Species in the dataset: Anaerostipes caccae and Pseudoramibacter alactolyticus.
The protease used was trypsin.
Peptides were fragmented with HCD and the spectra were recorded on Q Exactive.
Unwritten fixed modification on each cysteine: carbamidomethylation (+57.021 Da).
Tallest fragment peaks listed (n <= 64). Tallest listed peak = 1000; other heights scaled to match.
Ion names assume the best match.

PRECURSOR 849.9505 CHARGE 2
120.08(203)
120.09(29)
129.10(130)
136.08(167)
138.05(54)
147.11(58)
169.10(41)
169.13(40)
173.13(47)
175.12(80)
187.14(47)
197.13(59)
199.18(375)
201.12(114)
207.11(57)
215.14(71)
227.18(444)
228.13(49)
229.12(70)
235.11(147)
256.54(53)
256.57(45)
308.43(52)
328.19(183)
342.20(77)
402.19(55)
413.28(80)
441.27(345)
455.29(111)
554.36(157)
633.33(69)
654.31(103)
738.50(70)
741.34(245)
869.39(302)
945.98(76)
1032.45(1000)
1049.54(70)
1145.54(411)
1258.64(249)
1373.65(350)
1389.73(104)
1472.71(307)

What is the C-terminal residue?
Arginine, symbol R.

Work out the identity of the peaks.
120.08 imm F | 136.08 imm Y | 175.12 y1 | 199.18 a2 | 201.12 DL-CO internal | 207.11 FS-CO internal | 227.18 b2 | 229.12 DL internal | 235.11 FS internal | 328.19 IVD internal | 342.20 DLI internal | 413.28 a4 | 441.27 b4 | 554.36 b5 | 654.31 y6 | 741.34 y7 | 869.39 y8 | 1032.45 y9 | 1145.54 y10 | 1258.64 y11 | 1373.65 y12 | 1472.71 y13

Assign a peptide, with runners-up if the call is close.
LIVDLIYQSGFSGMR
Probability: 99%

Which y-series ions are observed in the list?
y1, y6, y7, y8, y9, y10, y11, y12 and y13.

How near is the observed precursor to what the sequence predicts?
Calculated m/z: 849.9478; error: +3.2 ppm.

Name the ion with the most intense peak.
m/z: 1032.45 | Ion: y9 | Description: the last 9 residues (YQSGFSGMR), charge 1+